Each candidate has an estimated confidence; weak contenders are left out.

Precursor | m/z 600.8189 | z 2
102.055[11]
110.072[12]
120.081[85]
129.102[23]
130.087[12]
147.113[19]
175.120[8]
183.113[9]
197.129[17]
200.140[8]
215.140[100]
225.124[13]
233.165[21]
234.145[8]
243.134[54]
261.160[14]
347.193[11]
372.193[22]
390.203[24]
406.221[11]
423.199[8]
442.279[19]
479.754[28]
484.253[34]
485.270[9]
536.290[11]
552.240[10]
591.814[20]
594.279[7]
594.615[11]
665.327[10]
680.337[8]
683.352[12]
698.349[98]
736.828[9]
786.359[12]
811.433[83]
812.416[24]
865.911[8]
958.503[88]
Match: ELFLVDHAEK (confident, 99%)
Modifications: none; Elemental formula: C55H85N13O17; Explained intensity: 81%; Backbone bonds with an ion: 6 of 9; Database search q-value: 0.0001; Protein match: inorganic diphosphatase (ppaC, Q6M0Q0); Protein positions: 61-70; Protein's organism: Methanococcus maripaludis; Residues the ladder does not order: E1-L2, V5-D6, A8-E9
Annotation: 102.055 [a1]; 110.072 [H immonium]; 120.081 [F immonium]; 129.102 [y1-H2O]; 130.087 [y1-NH3]; 147.113 [y1]; 215.140 [a2]; 225.124 [b2-H2O]; 233.165 [internal-LF-CO]; 243.134 [b2]; 261.160 [internal-LF]; 347.193 [y3]; 372.193 [b3-H2O]; 390.203 [b3]; 406.221 [y7 2+]; 423.199 [internal-VDHA]; 479.754 [y8 2+]; 484.253 [y4]; 591.814 [parent-H2O 2+]; 680.337 [y6-H2O]; 698.349 [y6]; 811.433 [y7]; 958.503 [y8]

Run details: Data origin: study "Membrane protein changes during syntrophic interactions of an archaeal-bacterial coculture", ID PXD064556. Species in the dataset: Nitratidesulfovibrio vulgaris str. Hildenborough and Methanococcus maripaludis S2. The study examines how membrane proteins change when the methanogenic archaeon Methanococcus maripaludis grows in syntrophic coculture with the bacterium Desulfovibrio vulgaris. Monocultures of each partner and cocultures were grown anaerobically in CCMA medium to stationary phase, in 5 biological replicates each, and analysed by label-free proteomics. Experimental condition: treatment: monoculture; material: whole cells; medium: CCMA medium, anaerobic, 37 °C; time: stationary phase. Protease used: trypsin. The spectra come from Orbitrap Exploris 480, and fragmentation was by HCD.